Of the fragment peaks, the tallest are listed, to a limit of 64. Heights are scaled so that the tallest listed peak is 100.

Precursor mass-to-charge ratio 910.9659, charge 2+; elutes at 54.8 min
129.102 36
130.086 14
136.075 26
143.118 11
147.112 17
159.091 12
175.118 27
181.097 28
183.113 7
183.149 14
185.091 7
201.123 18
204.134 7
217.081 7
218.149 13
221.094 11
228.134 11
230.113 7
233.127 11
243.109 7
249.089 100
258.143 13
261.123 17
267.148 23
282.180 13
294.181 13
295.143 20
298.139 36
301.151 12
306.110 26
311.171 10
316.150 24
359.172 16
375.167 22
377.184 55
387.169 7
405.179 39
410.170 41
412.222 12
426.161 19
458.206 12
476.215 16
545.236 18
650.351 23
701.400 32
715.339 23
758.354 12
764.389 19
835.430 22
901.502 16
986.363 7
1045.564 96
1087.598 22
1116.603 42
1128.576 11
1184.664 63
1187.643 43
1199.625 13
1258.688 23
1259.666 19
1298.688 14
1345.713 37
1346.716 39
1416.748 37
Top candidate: M(+15.99)TGVASAAAPLANGFDIAK [0.99]
Modifications: oxidation on M1
Chemical formula: C79H129N21O26S
Matched intensity: 59%
Cleavages seen: 13 of 18
Neutral mass: 1819.917 Da
Marked peaks:
* 249.09 = b2
* 1045.56 = y10
* 377.18 = a4
* 1187.64 = y12
* 1116.60 = y11
* 405.18 = b4
* 1346.72 = y14 isotope
* 1416.75 = y15
* 1345.71 = y14
* 129.10 = y1-H2O
* 306.11 = b3
* 1258.69 = y13
* 650.35 = y6
* 835.43 = y8
* 764.39 = y7
* 545.24 = b6-H2O
* 201.12 = y2-NH3
* 147.11 = y1
* 476.22 = b5
* 130.09 = y1-NH3
* 282.18 = int. APL
* 218.15 = y2
* 258.14 = int. TGV
* 412.22 = b5-CH4SO
* 758.35 = b9-H2O
* 458.21 = b5-H2O
* 301.15 = int. ASAA
* 221.09 = a2
* 228.13 = int. GVA
* 311.17 = int. AAAP
* 230.11 = int. ASA
* 387.17 = b4-H2O
* 185.09 = b2-CH4SO
* 243.11 = int. ANG

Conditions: Sample species: Phaeodactylum tricornutum. Recorded for this sample: material: cells. Cleaved with trypsin. The data come from Q Exactive Plus.